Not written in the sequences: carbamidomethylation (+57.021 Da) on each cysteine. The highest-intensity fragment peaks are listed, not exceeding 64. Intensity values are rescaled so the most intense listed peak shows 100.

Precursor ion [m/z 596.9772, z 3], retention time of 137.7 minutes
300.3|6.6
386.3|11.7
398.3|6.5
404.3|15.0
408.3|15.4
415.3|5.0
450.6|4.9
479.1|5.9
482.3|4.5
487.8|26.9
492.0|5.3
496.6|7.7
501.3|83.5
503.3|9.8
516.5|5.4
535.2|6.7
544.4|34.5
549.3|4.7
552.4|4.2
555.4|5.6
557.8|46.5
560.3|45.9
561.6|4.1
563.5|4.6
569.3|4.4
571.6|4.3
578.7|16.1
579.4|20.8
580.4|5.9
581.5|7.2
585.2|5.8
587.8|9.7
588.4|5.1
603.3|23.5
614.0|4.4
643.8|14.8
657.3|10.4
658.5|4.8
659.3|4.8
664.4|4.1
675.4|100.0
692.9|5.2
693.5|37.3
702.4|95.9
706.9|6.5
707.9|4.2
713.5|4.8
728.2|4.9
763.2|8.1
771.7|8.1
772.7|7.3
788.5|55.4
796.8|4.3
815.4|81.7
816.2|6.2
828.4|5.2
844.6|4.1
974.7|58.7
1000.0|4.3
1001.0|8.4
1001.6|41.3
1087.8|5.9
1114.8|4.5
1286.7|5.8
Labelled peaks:
y3 +EQK: 404.3
y4 +V: 503.3
y5 +G: 560.3
y6 +D: 675.4
y7 +L: 788.5
y8 +W: 974.7
y8^2: 487.8
y9^2 +L: 544.4
b5: 603.3
b6 +V: 702.4
b7 +L: 815.4
b7^2: 408.3
b8 +W: 1001.6
b8^2: 501.3
b9 +L: 1114.8
b9^2: 557.8
b11 +DG: 1286.7
b11^2: 643.8
b12^2 +V: 693.5
y6-H2O: 657.3
y6-H2O iso1: 658.5
b7 iso1: 816.2
Interpretation: (+26)-LGYDQVLWLDGVEQK (75%)
Precursor neutral mass: 1787.910 Da

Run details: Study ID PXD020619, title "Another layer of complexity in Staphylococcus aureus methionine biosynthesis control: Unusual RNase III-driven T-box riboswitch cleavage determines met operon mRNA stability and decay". The sample comes from Staphylococcus aureus subsp. aureus str. Newman. The proteins had been digested by trypsin. The fragmentation method was CID. Fragment masses are of low resolution, good to about 0.5 m/z.